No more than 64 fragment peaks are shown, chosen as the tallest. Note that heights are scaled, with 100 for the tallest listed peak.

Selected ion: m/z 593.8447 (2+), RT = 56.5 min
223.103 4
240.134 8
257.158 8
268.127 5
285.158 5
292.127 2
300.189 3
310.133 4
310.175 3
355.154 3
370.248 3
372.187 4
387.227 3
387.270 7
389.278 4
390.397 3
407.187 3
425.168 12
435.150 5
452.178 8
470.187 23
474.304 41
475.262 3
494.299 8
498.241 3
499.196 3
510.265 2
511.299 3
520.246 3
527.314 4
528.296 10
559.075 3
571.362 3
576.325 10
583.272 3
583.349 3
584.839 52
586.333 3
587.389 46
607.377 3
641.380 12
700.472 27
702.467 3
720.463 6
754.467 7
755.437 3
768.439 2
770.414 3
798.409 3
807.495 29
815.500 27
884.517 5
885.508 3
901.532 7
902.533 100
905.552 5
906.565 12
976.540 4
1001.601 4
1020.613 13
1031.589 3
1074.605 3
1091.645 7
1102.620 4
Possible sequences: {"[Carbamidomethyl]-QVSDLISVLR": 0.80, "another sequence or form": 0.20}
Explained peaks:
y3: 387.270
y4: 474.304
y5: 587.389
y6: 700.472
y7: 815.500
y8: 902.533
y9: 1001.601
b2: 285.158
b3: 372.187
y3-NH3: 370.248
y8-H2O: 884.517
y8-NH3: 885.508
b2-NH3: 268.127
b4-NH3: 470.187
b5-NH3: 583.272
a2: 257.158
precursor-H2O^2: 584.839

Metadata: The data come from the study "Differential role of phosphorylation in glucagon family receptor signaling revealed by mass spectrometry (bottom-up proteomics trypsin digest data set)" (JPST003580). Origin (species): Homo sapiens. Sample conditions: strain: FreeStyle 293-F; material: cells; treatment: biotinylated GCGR antagonist; dose: 1 µM; time: 10 min. The enzyme used for digestion was trypsin.